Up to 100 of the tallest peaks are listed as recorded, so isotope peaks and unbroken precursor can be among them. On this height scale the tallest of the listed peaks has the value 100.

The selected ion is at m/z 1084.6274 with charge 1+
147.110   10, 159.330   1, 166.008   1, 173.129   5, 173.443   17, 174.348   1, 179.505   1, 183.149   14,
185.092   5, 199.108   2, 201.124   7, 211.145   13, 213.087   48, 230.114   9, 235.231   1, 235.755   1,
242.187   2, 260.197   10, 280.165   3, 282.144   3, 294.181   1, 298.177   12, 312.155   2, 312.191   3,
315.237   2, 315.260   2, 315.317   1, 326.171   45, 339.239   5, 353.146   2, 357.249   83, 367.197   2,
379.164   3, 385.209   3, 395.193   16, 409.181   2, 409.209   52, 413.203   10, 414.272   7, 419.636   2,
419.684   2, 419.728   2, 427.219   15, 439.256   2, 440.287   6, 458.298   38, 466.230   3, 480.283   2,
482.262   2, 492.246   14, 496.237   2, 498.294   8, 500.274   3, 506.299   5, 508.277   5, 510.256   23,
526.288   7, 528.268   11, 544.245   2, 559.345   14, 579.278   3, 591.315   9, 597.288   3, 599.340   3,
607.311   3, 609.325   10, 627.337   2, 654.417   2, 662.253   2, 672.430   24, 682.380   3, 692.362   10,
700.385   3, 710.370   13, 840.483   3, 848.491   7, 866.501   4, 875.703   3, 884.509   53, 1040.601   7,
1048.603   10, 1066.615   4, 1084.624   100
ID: SLPDLTTPLK, 99%
Chemical formula: C49H85N11O16; Backbone bonds with an ion: 8 of 9; Protein match: Inactive histone-lysine N-methyltransferase 2E (KMT2E, Q8IZD2); Protein positions: 863-872; Species: Homo sapiens; Neutral mass: 1083.620 Da; Order taken from the database: S1-L2
Peak assignments: 147.110: y1, 173.129: a2, 183.149: internal LP-CO, 185.092: internal PD-CO, 199.108: internal TP, 201.124: b2, 211.145: internal LP, 213.087: internal PD, 242.187: y2-H2O, 260.197: y2, 294.181: internal TPL-H2O, 298.177: b3, 312.191: internal TPL, 326.171: internal LPD, 339.239: y3-H2O, 357.249: y3, 385.209: a4, 413.203: b4, 427.219: internal PDLT, 439.256: internal LPDL, 440.287: y4-H2O, 458.298: y4, 498.294: a5, 508.277: b5-H2O, 526.288: b5, 528.268: internal PDLTT, 559.345: y5, 599.340: a6, 609.325: b6-H2O, 627.337: b6, 654.417: y6-H2O, 672.430: y6, 710.370: b7-H2O, 866.501: y8-H2O, 884.509: y8, 1066.615: precursor-H2O, 1084.624: precursor

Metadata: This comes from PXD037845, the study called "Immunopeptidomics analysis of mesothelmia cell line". The sample was obtained from Homo sapiens. No protease digestion was performed before the peptides were measured. Acquisition was done on Orbitrap Fusion.